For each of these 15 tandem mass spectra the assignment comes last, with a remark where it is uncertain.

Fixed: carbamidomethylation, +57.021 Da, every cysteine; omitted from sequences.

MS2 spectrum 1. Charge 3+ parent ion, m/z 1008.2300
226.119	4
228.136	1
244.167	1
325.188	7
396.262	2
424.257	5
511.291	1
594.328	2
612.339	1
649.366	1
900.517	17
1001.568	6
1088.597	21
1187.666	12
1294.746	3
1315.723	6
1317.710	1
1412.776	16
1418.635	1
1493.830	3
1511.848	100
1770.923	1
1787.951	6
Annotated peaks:
1493.830,b15-H2O
1511.848,b15
What it could be:
1. EGGTLGEVRLTLTALYIPARPLDPSRAR: 60%
Observed mass: 3021.668 Da

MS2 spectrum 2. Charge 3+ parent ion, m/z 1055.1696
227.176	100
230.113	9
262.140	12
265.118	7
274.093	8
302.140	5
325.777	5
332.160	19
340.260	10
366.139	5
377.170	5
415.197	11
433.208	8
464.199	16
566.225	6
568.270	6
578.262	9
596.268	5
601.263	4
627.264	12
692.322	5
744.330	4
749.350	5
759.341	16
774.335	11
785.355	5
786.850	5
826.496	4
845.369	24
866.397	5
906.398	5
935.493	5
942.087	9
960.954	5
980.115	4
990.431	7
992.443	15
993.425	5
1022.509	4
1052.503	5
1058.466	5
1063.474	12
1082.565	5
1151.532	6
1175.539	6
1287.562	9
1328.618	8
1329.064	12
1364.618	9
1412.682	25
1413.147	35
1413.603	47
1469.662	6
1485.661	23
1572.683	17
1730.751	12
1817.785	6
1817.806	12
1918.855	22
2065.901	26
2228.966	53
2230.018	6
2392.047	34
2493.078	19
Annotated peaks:
227.176,b2
262.140,y2
265.118,internal YT
332.160,internal PAY
340.260,b3
377.170,y3
433.208,internal PAYT
464.199,y4
627.264,y5
774.335,y6
786.850,y14 2+
845.369,y7
942.087,y25 3+
992.443,y8
1063.474,y9
1287.562,y11
1485.661,y13
1572.683,y14
1730.751,y16
1817.806,y17
1918.855,y18
2065.901,y19
2228.966,y20
2392.047,y21
2493.078,y22
What it could be:
1. LIIPAYTYYFTSGTSPTSHAFAFYSDDK: 99%
Modified residues: none | Calculated mass: 3162.4862 Da | Error: +0.2 ppm | Intensity explained: 59% | Observed mass: 3162.487 Da

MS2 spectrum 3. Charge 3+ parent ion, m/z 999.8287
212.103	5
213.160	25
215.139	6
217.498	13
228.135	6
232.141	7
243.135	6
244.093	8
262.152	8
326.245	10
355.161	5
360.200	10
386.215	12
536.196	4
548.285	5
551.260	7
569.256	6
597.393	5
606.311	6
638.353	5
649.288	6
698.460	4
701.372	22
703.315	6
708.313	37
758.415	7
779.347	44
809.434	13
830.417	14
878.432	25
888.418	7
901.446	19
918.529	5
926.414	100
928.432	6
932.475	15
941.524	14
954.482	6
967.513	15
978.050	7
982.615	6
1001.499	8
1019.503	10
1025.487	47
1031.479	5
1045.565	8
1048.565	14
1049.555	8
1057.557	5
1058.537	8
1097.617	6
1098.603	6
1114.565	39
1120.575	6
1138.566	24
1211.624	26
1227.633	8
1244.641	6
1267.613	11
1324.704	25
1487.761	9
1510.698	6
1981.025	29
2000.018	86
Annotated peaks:
213.160,b2
215.139,internal EL-CO
232.141,y2
243.135,internal EL
244.093,internal NE
326.245,b3
360.200,y4
536.196,internal YNEE
548.285,y6
708.313,y7
779.347,y8
809.434,b8
926.414,y9
1025.487,y10
1048.565,b11
1138.566,y11
1211.624,b12
1267.613,y12
1324.704,b13
1487.761,b14
1510.698,y14
What it could be:
1. LVLPDPSSPAAYLYNEELVFACSTGAGR: 99%
Modified residues: only the fixed ones | Calculated mass: 2996.4590 Da | Error: +1.8 ppm | Intensity explained: 47% | Observed mass: 2996.464 Da

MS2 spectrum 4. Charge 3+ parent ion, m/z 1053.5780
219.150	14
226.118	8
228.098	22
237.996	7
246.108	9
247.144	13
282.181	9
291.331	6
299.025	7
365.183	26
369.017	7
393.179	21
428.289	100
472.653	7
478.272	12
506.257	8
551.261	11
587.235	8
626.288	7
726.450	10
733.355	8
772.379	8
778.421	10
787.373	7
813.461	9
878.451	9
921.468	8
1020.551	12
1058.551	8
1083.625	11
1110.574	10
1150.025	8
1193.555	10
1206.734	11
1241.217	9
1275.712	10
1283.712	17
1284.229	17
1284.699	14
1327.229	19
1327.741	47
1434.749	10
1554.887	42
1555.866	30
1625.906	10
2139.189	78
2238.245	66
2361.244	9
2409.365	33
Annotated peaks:
228.098,b3-H2O
246.108,b3
282.181,internal ALP
365.183,a4
393.179,b4
428.289,y4
506.257,b5
726.450,y7
733.355,b8-H2O
813.461,y16 2+
921.468,b10
1020.551,b11
1206.734,y12
1283.712,y26 2+
1327.229,y27 2+
1327.741,y27 2+ isotope
1554.887,y15
1625.906,y16
2139.189,y21
2238.245,y22
What it could be:
1. STGFLSSAAVVGLLTEAPHNGPNLVNALPLAK: 90%
Modified residues: none | Calculated mass: 3157.7135 Da | Error: -0.4 ppm | Intensity explained: 62% | Observed mass: 3157.712 Da

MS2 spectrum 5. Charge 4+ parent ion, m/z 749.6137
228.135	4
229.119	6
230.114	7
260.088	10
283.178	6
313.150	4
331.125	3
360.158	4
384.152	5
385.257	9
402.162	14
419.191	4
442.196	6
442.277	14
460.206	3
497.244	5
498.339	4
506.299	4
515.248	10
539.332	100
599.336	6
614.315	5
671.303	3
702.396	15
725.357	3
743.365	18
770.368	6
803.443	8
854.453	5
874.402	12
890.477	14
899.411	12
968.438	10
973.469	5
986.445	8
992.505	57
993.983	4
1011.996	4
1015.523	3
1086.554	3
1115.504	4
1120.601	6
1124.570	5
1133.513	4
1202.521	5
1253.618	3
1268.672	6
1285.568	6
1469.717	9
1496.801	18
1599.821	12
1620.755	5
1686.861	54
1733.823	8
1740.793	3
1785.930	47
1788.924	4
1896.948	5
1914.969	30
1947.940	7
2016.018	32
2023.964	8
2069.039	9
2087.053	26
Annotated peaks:
260.088,b3
283.178,internal PGK
331.125,b4
360.158,internal VEM
384.152,b5-H2O
402.162,b5
442.277,y4
515.248,b6
539.332,y5
614.315,b7
671.303,internal PGKPMC
702.396,y6
743.365,b8
803.443,y7
874.402,b9
890.477,y8
973.469,b10
1011.996,y18 2+
1124.570,y10
1253.618,y11
What it could be:
1. SGDAAIVEMVPGKPMCVESFSTYPPLGR: 99%
Modified residues: only the fixed ones | Calculated mass: 2994.4289 Da | Error: -1.1 ppm | Intensity explained: 35% | Observed mass: 2994.426 Da

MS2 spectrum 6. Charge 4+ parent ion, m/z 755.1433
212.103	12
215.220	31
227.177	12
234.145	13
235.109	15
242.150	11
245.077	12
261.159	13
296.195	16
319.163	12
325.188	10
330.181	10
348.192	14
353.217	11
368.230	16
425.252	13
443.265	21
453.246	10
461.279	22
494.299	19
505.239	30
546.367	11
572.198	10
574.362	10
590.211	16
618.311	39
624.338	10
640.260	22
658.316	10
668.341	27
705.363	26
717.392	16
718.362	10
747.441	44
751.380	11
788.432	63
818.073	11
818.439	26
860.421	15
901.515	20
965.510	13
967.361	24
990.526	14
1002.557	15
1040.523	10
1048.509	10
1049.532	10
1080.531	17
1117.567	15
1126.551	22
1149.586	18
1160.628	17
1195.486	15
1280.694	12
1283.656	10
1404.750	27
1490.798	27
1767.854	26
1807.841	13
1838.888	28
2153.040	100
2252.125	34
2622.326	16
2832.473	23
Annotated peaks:
212.103,internal GGP
234.145,y2
325.188,internal GGPL
330.181,internal FIS-H2O
348.192,internal FIS
425.252,a6
453.246,b6
494.299,y4
658.316,internal PFGINE
718.362,y21 3+
747.441,y7
751.380,y22 3+
818.073,y24 3+
990.526,y9
1048.509,y20 2+
1117.567,y22-H2O 2+
1126.551,y22 2+
1160.628,y11
1404.750,y13
2153.040,y21
2252.125,y22
2622.326,y26
2832.473,y28
What it could be:
1. AGGPLGLSIVGGSDHASHPFGINEPGVFISK: 90%
Modified residues: none | Calculated mass: 3016.5407 Da | Error: +1.1 ppm | Intensity explained: 38% | Observed mass: 3016.544 Da

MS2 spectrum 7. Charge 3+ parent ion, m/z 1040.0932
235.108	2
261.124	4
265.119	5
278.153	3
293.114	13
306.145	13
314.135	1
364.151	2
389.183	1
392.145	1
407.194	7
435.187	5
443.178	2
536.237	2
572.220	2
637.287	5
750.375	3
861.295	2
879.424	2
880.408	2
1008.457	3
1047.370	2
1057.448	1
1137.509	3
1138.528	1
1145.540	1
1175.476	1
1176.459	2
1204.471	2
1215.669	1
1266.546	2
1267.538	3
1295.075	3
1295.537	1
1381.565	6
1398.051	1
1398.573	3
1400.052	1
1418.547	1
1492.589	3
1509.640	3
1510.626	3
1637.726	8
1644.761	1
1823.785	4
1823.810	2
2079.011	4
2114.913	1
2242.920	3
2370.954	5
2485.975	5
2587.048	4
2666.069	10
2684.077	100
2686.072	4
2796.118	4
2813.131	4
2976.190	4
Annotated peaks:
235.108,internal AY
261.124,y2-NH3
265.119,internal YE-CO
278.153,y2
293.114,internal YE
306.145,b3
314.135,internal PTD
364.151,internal AYE
389.183,y3-H2O
407.194,y3
435.187,b4
443.178,internal EPTD
536.237,y4
572.220,internal PTDEE
637.287,y5
750.375,y6
879.424,y7
1008.457,y8
1137.509,y9
1176.459,b19-NH3 2+
1266.546,y10
1381.565,y11
1398.051,y22-H2O 2+
1398.573,y22-NH3 2+
1492.589,y12-NH3
1509.640,y12
1637.726,y13
1823.810,y14
2370.954,y18
2485.975,y19
2587.048,y20
2666.069,y21-H2O
2684.077,y21
2796.118,y22-NH3
2813.131,y22
2976.190,y23
What it could be:
1. AAYEPTDEECEWKQDEEEELTEEMK: 99%
Modified residues: only the fixed ones | Calculated mass: 3117.2591 Da | Error: -0.4 ppm | Intensity explained: 85% | Observed mass: 3117.258 Da

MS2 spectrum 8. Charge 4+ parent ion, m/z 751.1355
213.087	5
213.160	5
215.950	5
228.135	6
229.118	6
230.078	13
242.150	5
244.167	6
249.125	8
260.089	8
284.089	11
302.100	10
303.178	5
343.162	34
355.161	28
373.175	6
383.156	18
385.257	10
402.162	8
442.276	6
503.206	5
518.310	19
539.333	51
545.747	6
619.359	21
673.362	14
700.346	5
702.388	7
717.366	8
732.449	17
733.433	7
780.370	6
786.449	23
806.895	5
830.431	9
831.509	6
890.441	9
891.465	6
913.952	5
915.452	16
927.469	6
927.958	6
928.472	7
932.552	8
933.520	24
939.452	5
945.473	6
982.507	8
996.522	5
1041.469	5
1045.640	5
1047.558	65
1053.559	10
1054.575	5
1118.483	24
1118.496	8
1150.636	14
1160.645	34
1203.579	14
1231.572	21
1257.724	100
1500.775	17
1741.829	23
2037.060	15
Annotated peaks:
284.089,b3-H2O
302.100,b3
383.156,b4-H2O
518.310,y4
619.359,y5
732.449,y6
831.509,y7
932.552,y8
1045.640,y9
1257.724,y11
2037.060,y19
What it could be:
1. EGDVILSNHPCAGGSHLPDLTVITPVFR: 90%
Modified residues: only the fixed ones | Calculated mass: 3000.5127 Da | Error: +0.1 ppm | Intensity explained: 26% | Observed mass: 3000.513 Da

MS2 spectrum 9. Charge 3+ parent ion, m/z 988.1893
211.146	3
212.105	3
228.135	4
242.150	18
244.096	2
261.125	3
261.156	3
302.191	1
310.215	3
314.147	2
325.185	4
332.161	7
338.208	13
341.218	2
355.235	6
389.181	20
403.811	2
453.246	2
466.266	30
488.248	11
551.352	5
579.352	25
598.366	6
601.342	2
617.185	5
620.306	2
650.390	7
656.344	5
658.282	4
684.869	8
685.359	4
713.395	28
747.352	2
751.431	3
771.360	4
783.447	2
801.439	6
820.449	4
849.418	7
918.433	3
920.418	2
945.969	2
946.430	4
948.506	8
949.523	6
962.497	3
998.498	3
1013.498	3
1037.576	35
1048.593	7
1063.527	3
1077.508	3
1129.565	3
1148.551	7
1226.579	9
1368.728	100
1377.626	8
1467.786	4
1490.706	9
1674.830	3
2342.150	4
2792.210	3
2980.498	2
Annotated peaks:
211.146,internal LP
212.105,internal PN
228.135,internal QV
242.150,internal IQ
261.156,y2
310.215,a3
325.185,internal QVP
332.161,internal PSF
338.208,b3
341.218,internal VLQ
355.235,internal LIQ
453.246,internal PNIQ
466.266,b4
551.352,a5
579.352,b5
650.390,b6
656.344,internal PSFPNL
684.869,y12 2+
713.395,y6
751.431,b7
1037.576,y9
1368.728,y12
1467.786,y13
What it could be:
1. (-17.03)-QLIQIATSSDDVLQVPSFPNLPNIQNK: 90%
Modified residues: cyclisation to pyroglutamate on the N-terminus | Calculated mass: 2961.5448 Da | Error: +0.4 ppm | Intensity explained: 63% | Observed mass: 2961.546 Da

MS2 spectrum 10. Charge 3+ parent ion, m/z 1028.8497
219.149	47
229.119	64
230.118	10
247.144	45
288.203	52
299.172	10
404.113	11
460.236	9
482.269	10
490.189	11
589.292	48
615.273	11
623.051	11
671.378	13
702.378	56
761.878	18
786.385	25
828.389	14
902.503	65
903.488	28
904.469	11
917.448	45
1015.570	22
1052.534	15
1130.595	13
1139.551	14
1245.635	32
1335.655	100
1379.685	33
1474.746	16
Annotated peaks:
219.149,internal FV-CO
229.119,b2
247.144,internal FV
288.203,y2
589.292,y5
702.378,y6
902.503,y8
1015.570,y9
1130.595,y10
1245.635,y11
1335.655,y23 2+
What it could be:
1. EVVSPPTEEHLFFVDIDDISIIGEDLR: 90%
Modified residues: none | Calculated mass: 3083.5339 Da | Error: -2.2 ppm | Intensity explained: 63% | Observed mass: 3083.527 Da

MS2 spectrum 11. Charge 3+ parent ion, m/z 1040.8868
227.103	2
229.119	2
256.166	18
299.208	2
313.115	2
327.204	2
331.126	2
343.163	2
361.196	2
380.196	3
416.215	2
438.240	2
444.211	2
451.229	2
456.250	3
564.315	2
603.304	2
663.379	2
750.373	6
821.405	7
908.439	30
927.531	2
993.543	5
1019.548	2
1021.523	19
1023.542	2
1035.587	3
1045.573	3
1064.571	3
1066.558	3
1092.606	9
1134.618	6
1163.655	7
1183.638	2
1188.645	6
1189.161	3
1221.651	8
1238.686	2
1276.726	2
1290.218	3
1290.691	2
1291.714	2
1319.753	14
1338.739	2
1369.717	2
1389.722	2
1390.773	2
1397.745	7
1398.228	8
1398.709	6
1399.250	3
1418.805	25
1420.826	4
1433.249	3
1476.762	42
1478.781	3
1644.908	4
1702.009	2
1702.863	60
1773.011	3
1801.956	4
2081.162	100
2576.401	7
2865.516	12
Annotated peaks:
227.103,internal PE
256.166,b3
299.208,a4
327.204,b4
343.163,internal PGTS
361.196,y2
451.229,internal VDHV
456.250,internal PGTSL
603.304,y4
750.373,y5
821.405,y6
908.439,y7
1019.548,y18 2+
1021.523,y8
1134.618,y9
1221.651,y10
1319.753,b14
1397.745,y26 2+
1418.805,b15
1433.249,y27 2+
1476.762,y13
1644.908,b17
1702.863,y15
1801.956,y16
2865.516,y27
What it could be:
1. AALAGGTTIIVDHVVPEPGTSLISAFNQWR: 90%
Modified residues: none | Calculated mass: 3119.6404 Da | Error: -0.6 ppm | Intensity explained: 56% | Observed mass: 3119.639 Da

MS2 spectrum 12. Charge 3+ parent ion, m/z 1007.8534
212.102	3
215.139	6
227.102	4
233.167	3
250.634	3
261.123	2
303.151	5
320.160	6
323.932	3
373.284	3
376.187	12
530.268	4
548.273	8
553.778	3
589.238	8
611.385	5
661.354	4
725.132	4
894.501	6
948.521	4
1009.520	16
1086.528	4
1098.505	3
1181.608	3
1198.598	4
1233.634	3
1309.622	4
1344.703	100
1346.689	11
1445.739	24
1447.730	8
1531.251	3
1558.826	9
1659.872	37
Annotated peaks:
215.139,internal IT
227.102,internal PE
320.160,b3
373.284,y3
376.187,internal FLD
548.273,b5
611.385,y5
661.354,b6
1344.703,y11
1445.739,y12
1558.826,y13
1659.872,y14
What it could be:
1. ATFLDLSCNNLITLTPEFCSLTHLIK: 90%
Modified residues: only the fixed ones | Calculated mass: 3020.5351 Da | Error: +1.1 ppm | Intensity explained: 67% | Observed mass: 3020.538 Da

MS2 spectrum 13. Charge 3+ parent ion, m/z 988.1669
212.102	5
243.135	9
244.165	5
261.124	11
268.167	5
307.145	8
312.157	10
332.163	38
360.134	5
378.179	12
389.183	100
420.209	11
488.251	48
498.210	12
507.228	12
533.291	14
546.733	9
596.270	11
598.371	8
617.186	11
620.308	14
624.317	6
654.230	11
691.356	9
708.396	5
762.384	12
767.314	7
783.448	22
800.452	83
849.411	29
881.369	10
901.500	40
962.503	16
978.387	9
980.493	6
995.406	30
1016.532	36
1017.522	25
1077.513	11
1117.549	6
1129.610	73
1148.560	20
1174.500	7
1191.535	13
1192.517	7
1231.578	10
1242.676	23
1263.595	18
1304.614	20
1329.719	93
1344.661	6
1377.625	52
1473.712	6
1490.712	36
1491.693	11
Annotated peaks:
212.102,internal NP
243.135,internal LE
268.167,internal PGI
360.134,internal CAQ
420.209,y4
533.291,y5
654.230,b5
767.314,b6
800.452,y8
881.369,b7
901.500,y9
978.387,b8-NH3
995.406,b8
1016.532,y10
1129.610,y11
1174.500,b10-NH3
1191.535,b10
1242.676,y12
1304.614,b11
1329.719,y13
What it could be:
1. FM(+15.99)CAQLNNPVLESISIIDTPGILSGEK: 99%
Modified residues: oxidation on M2 | Calculated mass: 2961.4827 Da | Error: -1.3 ppm | Intensity explained: 45% | Observed mass: 2961.479 Da

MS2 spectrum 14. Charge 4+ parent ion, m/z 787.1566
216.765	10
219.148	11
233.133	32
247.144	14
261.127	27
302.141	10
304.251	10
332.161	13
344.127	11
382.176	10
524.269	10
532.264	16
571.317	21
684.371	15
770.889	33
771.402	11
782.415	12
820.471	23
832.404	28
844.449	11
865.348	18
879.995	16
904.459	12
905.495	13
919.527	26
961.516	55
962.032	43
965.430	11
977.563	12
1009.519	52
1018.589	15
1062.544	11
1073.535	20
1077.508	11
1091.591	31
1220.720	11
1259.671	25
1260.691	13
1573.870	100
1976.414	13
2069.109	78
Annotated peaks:
233.133,a2
261.127,b2
344.127,internal PMD
382.176,internal FYA
532.264,y5
782.415,y7
865.348,b8
879.995,y16 2+
961.516,y17 2+
1077.508,b10
1091.591,y19 2+
1259.671,y11
2069.109,y18
What it could be:
1. M(+15.99)LSSPMDSVLFYAITTLHNLLLHQEGAK: 55%
2. MLSSPM(+15.99)DSVLFYAITTLHNLLLHQEGAK: 35%
The site of the modification is ambiguous.
Observed mass: 3144.597 Da

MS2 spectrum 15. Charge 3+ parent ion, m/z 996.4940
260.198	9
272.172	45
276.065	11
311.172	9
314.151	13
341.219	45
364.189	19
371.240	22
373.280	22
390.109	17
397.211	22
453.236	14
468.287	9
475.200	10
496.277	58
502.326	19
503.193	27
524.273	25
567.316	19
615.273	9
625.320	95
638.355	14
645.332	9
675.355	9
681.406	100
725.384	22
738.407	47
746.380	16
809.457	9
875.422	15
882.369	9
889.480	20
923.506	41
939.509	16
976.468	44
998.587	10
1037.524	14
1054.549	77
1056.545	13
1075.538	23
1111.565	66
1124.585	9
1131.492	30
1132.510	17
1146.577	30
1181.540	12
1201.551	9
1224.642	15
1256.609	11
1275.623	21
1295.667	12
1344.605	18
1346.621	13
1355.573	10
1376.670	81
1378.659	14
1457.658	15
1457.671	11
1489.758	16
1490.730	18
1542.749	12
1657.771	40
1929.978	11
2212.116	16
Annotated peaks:
272.172,y2
311.172,internal PNV
364.189,b3
371.240,y3
681.406,y6
809.457,y7
923.506,y8
1037.524,y9-NH3
1054.549,y9
1344.605,b12
1542.749,b14
1657.771,b15
What it could be:
1. TVYLGELNSDHDVVDYIMNQPNVVPR: 90%
Modified residues: none | Calculated mass: 2986.4495 Da | Error: +3.6 ppm | Intensity explained: 26% | Observed mass: 2986.460 Da

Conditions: Taxon: Danio rerio. enzyme=trypsin. Spectra were acquired on Q Exactive HF. Processing: isotope clusters collapsed and converted to charge 1; other peaks left as measured.